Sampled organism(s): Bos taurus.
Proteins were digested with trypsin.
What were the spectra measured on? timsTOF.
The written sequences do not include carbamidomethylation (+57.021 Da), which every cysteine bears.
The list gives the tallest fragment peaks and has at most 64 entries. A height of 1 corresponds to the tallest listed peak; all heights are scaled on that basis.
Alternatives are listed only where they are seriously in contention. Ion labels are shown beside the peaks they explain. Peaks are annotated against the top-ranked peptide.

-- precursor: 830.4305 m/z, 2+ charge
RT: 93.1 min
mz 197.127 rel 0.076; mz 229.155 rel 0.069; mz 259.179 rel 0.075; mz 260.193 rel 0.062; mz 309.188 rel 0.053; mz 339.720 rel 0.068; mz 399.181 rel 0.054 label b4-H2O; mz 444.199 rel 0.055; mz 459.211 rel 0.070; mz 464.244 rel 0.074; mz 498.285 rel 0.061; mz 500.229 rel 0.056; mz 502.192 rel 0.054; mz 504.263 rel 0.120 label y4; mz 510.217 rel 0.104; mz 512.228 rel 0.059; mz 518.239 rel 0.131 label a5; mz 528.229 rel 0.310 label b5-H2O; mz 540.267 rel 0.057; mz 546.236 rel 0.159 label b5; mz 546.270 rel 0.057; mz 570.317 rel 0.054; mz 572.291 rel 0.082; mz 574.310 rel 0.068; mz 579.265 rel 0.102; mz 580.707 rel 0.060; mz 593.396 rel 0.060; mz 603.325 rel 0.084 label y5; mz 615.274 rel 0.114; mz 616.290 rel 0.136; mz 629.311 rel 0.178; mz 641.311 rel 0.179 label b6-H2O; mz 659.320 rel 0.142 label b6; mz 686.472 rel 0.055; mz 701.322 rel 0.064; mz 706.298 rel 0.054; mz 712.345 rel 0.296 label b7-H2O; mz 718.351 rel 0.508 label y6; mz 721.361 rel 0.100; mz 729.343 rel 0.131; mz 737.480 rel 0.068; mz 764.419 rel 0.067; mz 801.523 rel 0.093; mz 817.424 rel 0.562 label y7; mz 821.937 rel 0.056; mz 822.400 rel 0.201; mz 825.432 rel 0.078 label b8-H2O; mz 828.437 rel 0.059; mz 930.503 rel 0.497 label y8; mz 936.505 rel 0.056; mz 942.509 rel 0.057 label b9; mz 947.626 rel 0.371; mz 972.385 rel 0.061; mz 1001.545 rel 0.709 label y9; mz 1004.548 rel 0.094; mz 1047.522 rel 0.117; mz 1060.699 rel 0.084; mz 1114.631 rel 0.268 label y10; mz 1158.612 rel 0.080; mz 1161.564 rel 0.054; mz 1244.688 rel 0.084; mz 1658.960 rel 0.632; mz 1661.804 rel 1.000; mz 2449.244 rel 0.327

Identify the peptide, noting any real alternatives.
SLTDELALVDVLEDK (0.99)

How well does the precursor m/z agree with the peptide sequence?
Calculated m/z 830.4380 implies an error of -9.0 ppm.

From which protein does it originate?
L-lactate dehydrogenase B chain (LDHB, Q5E9B1), residues 44 to 58 (other genes whose proteins hold it: 1).